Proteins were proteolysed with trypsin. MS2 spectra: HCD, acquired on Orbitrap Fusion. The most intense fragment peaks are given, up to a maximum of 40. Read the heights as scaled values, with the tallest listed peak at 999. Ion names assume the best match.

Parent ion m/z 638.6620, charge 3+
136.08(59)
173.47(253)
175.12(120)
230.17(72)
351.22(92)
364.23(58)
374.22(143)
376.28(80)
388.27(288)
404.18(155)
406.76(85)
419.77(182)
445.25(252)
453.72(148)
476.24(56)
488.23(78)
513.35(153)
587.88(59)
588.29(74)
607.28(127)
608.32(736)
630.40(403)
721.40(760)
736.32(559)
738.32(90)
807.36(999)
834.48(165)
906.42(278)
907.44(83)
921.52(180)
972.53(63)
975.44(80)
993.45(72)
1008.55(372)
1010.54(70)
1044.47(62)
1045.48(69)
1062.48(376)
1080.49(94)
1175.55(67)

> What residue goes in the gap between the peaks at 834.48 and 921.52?
For a gap of 87.04, the match is serine (S), with residue mass 87.03.

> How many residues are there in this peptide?
15 residues in total.

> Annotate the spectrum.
{"175.12": "y(1) +R", "374.22": "y(3) +AQ", "445.25": "y(4) +A", "608.32": "y(5) +Y", "721.40": "y(6) +I", "834.48": "y(7) +I", "921.52": "y(8) +S", "1008.55": "y(9) +S", "476.24": "b(2) +[TMT6plex]-DM", "607.28": "b(3) +M", "736.32": "b(4) +E", "807.36": "b(5) +A", "906.42": "b(6) +V", "993.45": "b(7) +S", "1080.49": "b(8) +S", "975.44": "b(7)-H2O", "1062.48": "b(8)-H2O", "1175.55": "b(9)-H2O", "136.08": "immonium Y", "230.17": "cleaved tag"}

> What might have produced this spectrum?
[TMT6plex]-DMMEAVSSIIYAAQR, probability 99%

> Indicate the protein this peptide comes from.
IST1-like protein (CHLRE_10g435400v5, A0A2K3DA55), residues 95 to 109.

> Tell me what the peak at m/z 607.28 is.
m/z 607.28 is assigned as b(3), that is, the first 3 residues (DMM), charge 1+.

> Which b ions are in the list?
b2, b3, b4, b5, b6, b7 and b8.

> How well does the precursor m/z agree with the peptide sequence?
Theoretical m/z = 638.6603, thus error = +2.7 ppm.